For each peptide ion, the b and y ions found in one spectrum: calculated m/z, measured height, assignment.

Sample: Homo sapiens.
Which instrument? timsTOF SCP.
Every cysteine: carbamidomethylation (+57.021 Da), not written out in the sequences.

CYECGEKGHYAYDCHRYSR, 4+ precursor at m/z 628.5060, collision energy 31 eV
324.10 25 b2
425.21 10 y3
453.14 63 b3
497.22 54 y7 2+
614.27 100 y9 2+
695.80 59 y10 2+
792.84 52 y12 2+
856.89 10 y13 2+
984.35 31 b8

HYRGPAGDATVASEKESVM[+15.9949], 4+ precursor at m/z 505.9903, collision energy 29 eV
301.13 24 b2
370.19 44 b7 2+
427.70 50 b8 2+
463.22 80 b9 2+
481.20 39 y4
513.74 100 b10 2+
514.25 75 b4
548.76 35 y10 2+
563.28 47 b11 2+
598.79 37 b12 2+
609.29 47 y5
642.31 42 b13 2+
670.31 47 y13 2+
682.34 17 b6
738.33 8 y6
739.36 9 b7
825.37 37 y7
854.39 50 b8

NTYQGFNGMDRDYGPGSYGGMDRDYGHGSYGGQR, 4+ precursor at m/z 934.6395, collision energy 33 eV
379.16 84 b3
431.20 77 y8 2+
507.22 16 b4
541.24 48 y10 2+
564.24 30 b5
642.77 52 b11 2+
676.81 86 y12 2+
711.31 10 b6
734.32 55 y13 2+
828.35 100 y15 2+
856.86 67 y16 2+
1010.42 47 y19 2+
1012.42 29 b18 2+
1069.44 85 b20 2+

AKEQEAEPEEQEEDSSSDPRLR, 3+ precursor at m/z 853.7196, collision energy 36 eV
200.14 16 b2
271.18 100 y4 2+
457.24 40 b4
541.36 52 y4
581.28 51 y10 2+
586.28 30 b5
657.32 32 b6
786.36 49 b7
887.40 32 y15 2+
917.48 36 y8
952.39 68 b17 2+
1051.96 35 y18 2+

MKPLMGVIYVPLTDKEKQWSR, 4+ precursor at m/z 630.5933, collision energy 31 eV
260.14 44 b2
448.23 100 y3
576.29 71 y4
645.84 68 y10 2+
694.37 72 y11 2+
743.90 58 y12 2+
757.41 55 b7
833.43 51 y6
881.98 82 y14 2+
1033.56 69 b9

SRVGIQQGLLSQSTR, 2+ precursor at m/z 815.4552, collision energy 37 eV
491.26 55 y4
513.31 36 b5
578.29 62 y5
769.43 100 b7
989.54 52 y9
1052.62 41 b10
1117.60 40 y10
1139.65 82 b11

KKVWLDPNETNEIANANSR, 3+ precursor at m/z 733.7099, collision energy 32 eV
262.15 42 y2
281.14 28 y5 2+
356.27 33 b3
376.19 33 y3
434.26 59 b7 2+
447.23 47 y4
491.28 23 b8 2+
542.34 19 b4
555.80 28 b9 2+
561.27 82 y5
606.32 34 b10 2+
609.79 32 y11 2+
632.31 100 y6
655.43 28 b5
663.35 34 b11 2+
715.34 25 y13 2+
727.87 75 b12 2+
745.40 48 y7
770.46 61 b6
784.41 41 b13 2+
819.93 32 b14 2+
867.51 16 b7
874.44 31 y8
876.95 26 b15 2+
981.55 14 b8
988.48 25 y9
1089.53 5 y10
1110.59 24 b9